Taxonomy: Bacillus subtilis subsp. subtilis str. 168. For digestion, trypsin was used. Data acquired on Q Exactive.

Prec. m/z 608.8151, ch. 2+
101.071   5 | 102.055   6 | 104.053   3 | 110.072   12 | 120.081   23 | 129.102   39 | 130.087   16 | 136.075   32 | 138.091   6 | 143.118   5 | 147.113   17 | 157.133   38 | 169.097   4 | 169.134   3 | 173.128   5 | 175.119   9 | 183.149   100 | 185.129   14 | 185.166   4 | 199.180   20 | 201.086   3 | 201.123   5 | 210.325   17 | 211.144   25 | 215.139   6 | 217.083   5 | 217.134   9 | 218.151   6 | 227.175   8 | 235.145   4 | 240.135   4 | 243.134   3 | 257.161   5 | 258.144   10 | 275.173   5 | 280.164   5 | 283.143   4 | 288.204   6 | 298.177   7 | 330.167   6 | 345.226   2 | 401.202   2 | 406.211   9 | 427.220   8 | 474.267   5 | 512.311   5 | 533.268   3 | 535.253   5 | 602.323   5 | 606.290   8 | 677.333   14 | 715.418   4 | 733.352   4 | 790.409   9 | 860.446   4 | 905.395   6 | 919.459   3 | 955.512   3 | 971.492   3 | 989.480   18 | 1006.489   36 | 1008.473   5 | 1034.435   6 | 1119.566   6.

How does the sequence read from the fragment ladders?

The precursor ion at m/z 608.8151 carries charge 2+, so its neutral mass is 1215.616 Da.

y series (read from the C-terminus; start 19.018, water plus a proton):
y1 147.113: +128.095 = K
y2 275.173: +128.060 = Q
y3 406.211: +131.038 = M
y4 535.253: +129.042 = E
y5 606.290: +71.037 = A
y6 677.333: +71.043 = A
y7 790.409: +113.076 = L/I
y8 919.459: +129.050 = E
y9 1006.489: +87.030 = S
y10 1119.566: +113.077 = L/I
Remaining mass between the last y ion and MH+: 97.06 = P

b series from the N-terminal end, starting value H+ (1.007):
b2 211.144: +210.137 = possibly L/I + P
b3 298.177: +87.033 = S
b4 427.220: +129.043 = E

Match: PLSELAAEMQK, calculated mass 1215.617 Da. The mass differences alone cannot distinguish L from I.

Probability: 99%
Peak assignments: 101.071 (imm. Q), 102.055 (imm. E), 104.053 (imm. M), 129.102 (y1-H2O), 130.087 (y1-NH3), 147.113 (y1), 157.133 (internal LA-CO), 173.128 (internal LS-CO), 183.149 (a2), 185.129 (internal LA), 201.086 (internal AE), 201.123 (internal LS), 211.144 (b2), 215.139 (internal EL-CO), 217.083 (internal SE), 243.134 (internal EL), 257.161 (y2-H2O), 258.144 (y2-NH3), 275.173 (y2), 280.164 (b3-H2O), 298.177 (b3), 330.167 (y6-H2O²⁺), 401.202 (internal SELA), 406.211 (y3), 427.220 (b4), 535.253 (y4), 606.290 (y5), 677.333 (y6), 790.409 (y7), 919.459 (y8), 989.480 (y9-NH3), 1006.489 (y9), 1119.566 (y10)